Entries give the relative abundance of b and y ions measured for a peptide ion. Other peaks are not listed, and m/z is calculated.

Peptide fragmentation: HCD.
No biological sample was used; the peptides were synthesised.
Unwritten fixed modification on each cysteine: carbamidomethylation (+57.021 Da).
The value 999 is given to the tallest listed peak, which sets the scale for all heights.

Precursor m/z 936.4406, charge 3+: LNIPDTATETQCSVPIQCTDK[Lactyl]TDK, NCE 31
147.113=96 y1;
228.134=999 b2;
262.140=51 y2;
341.218=286 b3;
363.187=74 y3;
438.271=4 b4;
553.298=35 b5;
563.304=133 y4;
654.346=57 b6;
678.330=97 y5;
688.840=100 y11^2+;
725.383=123 b7;
779.378=233 y6;
812.371=3 y13^2+;
826.430=63 b8;
955.473=103 b9;
1056.521=51 b10;
1184.579=67 b11;
1290.594=15 y22^2+

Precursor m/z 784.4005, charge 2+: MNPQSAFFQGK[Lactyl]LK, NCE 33
147.113=164 y1;
246.091=236 b2;
260.197=164 y2;
343.143=40 b3;
460.313=77 y3;
517.334=317 y4;
613.332=32 y10^2+;
645.393=184 y5;
661.859=338 y11^2+;
792.461=413 y6;
939.530=459 y7;
1010.567=297 y8;
1097.599=999 y9;
1225.658=149 y10;
1322.710=249 y11

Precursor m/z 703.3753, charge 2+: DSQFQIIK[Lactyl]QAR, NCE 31
175.119=999 y1;
203.066=153 b2;
246.156=254 y2;
331.125=408 b3;
374.215=137 y3;
464.782=47 y7^2+;
478.193=213 b4;
574.331=463 y4;
602.346=55 y9^2+;
606.252=52 b5;
687.415=792 y5;
719.336=84 b6;
800.499=570 y6;
832.420=20 b7;
928.557=448 y7;
1032.536=11 b8;
1075.626=384 y8;
1203.684=40 y9;
1231.632=10 b10

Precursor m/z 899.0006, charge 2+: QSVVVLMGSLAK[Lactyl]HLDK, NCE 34
147.113=247 y1;
216.098=476 b2;
262.140=107 y2;
315.166=816 b3;
375.224=107 y3;
414.235=456 b4;
512.283=674 y4;
513.303=97 b5;
712.399=256 y5;
783.436=166 y6;
896.520=135 y7;
983.552=207 y8;
1040.573=999 y9;
1171.614=842 y10;
1284.698=865 y11;
1285.718=573 b12;
1383.766=499 y12;
1482.835=225 y13;
1581.903=90 y14

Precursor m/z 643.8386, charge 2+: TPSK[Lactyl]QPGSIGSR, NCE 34
175.119=314 y1;
199.108=119 b2;
262.151=13 y2;
286.140=25 b3;
319.172=44 y3;
432.257=18 y4;
486.256=93 b4;
513.267=68 b10^2+;
576.310=54 y6;
593.315=136 y11^2+;
614.314=87 b5;
673.363=999 y7;
801.421=338 y8;
1001.537=133 y9;
1088.569=240 y10;
1185.622=23 y11

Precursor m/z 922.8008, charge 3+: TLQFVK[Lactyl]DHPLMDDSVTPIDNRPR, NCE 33
175.119=241 y1;
215.139=357 b2;
271.662=422 y4^2+;
272.172=193 y2;
329.175=71 y5^2+;
343.198=379 b3;
434.243=262 y7^2+;
484.767=132 y8^2+;
490.266=160 b4;
542.316=524 y4;
577.817=339 y10^2+;
635.331=251 y11^2+;
692.844=61 y12^2+;
758.365=54 y13^2+;
863.433=756 y15^2+;
867.480=242 y7;
931.963=999 y16^2+;
968.527=155 y8;
989.476=349 y17^2+;
1041.536=118 b8;
1089.534=689 y18^2+;
1138.589=84 b9;
1139.068=512 y19^2+;
1154.628=235 y10;
1212.602=633 y20^2+;
1269.655=131 y11;
1276.632=197 y21^2+

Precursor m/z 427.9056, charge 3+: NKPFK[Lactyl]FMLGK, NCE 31
147.113=343 y1;
159.113=20 y3^2+;
204.134=999 y2;
224.633=48 y4^2+;
243.145=183 b2;
298.167=67 y5^2+;
317.218=815 y3;
340.198=23 b3;
344.195=112 b5^2+;
398.225=64 y6^2+;
417.729=9 b6^2+;
448.259=530 y4;
471.760=27 y7^2+;
487.266=134 b4;
520.286=221 y8^2+;
584.333=145 y9^2+;
595.327=781 y5;
687.382=147 b5;
795.443=107 y6;
834.451=75 b6;
942.512=71 y7;
965.491=9 b7;
1039.564=13 y8;
1078.575=4 b8

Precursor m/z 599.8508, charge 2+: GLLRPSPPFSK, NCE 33
147.113=999 y1;
171.113=145 b2;
234.145=709 y2;
361.221=634 b7^2+;
409.748=510 b8^2+;
440.298=319 b4;
478.266=291 y4;
575.319=404 y5;
624.383=822 b6;
759.404=270 y7;
965.557=713 b9;
1052.589=395 b10

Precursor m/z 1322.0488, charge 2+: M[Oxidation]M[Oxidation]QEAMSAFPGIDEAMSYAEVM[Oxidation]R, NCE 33
175.119=915 y1;
295.078=999 b2;
423.137=468 b3;
552.179=779 b4;
621.302=311 y5;
623.216=959 b5;
871.398=296 y7;
1584.703=933 y14

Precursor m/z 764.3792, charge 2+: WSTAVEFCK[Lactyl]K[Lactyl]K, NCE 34
147.113=873 y1;
274.119=500 b2;
347.229=718 y2;
446.203=190 b4;
547.345=999 y3

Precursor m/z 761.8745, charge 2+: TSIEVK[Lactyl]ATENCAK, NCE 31
147.113=999 y1;
189.087=323 b2;
218.150=96 y2;
302.171=48 b3;
378.181=36 y3;
431.214=526 b4;
492.223=55 y4;
516.266=22 b9^2+;
573.288=50 b10^2+;
722.314=445 y6;
793.351=28 y7;
1305.599=294 b11

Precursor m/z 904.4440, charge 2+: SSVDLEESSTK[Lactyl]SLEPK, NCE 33
147.113=163 y1;
175.071=399 b2;
244.166=999 y2;
274.140=96 b3;
373.208=230 y3;
389.167=837 b4;
486.292=176 y4;
502.251=119 b5;
573.324=406 y5;
631.293=83 b6;
773.440=231 y6;
874.488=298 y7;
961.520=414 y8;
1048.552=682 y9;
1177.595=716 y10;
1306.637=758 y11;
1419.721=192 y12;
1534.748=216 y13

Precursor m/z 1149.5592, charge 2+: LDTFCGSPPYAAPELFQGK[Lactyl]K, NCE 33
147.113=312 y1;
229.118=297 b2;
330.166=157 b3;
347.229=340 y2;
404.250=126 y3;
532.309=151 y4;
679.377=289 y5;
759.404=375 y13^2+;
792.461=309 y6;
1018.557=877 y8;
1089.594=467 y9;
1160.631=302 y10;
1420.747=168 y12;
1517.800=999 y13

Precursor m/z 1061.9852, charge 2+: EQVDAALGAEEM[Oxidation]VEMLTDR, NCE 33
175.119=999 y1;
258.108=795 b2;
357.177=241 b3;
614.278=208 b6;
1139.507=347 y9